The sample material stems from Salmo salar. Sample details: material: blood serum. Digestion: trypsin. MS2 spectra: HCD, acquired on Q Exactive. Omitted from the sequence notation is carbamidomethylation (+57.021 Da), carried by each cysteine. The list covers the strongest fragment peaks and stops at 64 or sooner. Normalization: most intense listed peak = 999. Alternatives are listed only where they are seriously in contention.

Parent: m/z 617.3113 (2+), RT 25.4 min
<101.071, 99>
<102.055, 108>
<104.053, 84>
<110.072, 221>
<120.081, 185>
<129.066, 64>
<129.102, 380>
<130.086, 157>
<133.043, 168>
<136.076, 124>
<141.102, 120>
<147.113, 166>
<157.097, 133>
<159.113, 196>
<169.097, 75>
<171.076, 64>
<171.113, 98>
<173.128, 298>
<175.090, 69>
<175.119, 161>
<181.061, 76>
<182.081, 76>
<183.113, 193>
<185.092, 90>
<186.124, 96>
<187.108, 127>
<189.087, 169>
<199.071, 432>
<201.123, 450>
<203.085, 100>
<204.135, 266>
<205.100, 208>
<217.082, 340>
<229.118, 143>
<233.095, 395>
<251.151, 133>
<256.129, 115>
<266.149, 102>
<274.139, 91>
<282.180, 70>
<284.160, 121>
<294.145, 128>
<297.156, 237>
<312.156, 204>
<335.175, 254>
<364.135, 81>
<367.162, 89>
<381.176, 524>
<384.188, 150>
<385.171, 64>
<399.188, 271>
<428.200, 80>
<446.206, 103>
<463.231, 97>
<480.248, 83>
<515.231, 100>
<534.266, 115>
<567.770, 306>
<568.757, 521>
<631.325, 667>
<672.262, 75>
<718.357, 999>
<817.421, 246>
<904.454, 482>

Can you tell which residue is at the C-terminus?
K = lysine.

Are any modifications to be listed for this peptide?
No modifications to list.

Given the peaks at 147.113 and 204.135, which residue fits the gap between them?
The two peaks differ by 57.022; this matches glycine (G), residue mass 57.021.

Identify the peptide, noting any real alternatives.
ESISVSPAQMGK, 99%

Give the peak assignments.
Q immonium = 101.071; a1 = 102.055; M immonium = 104.053; y1-H2O = 129.102; y1-NH3 = 130.086; internal-PA-CO = 141.102; y1 = 147.113; internal-SP-CO = 157.097; internal-PA = 169.097; internal-SI-CO = 173.128; internal-SI-H2O = 183.113; internal-SP = 185.092; y2-H2O = 186.124; y2-NH3 = 187.108; a2 = 189.087; b2-H2O = 199.071; internal-SI = 201.123; y2 = 204.135; b2 = 217.082; internal-SPA = 256.129; internal-VSP-H2O = 266.149; internal-SVS = 274.139; internal-VSP = 284.160; internal-PAQ = 297.156; b3-H2O = 312.156; y3 = 335.175; internal-SPAQ = 384.188; b4-H2O = 399.188; internal-PAQM = 428.200; y4-NH3 = 446.206; y4 = 463.231; y5 = 534.266; y6 = 631.325; y7 = 718.357; y8 = 817.421; y9 = 904.454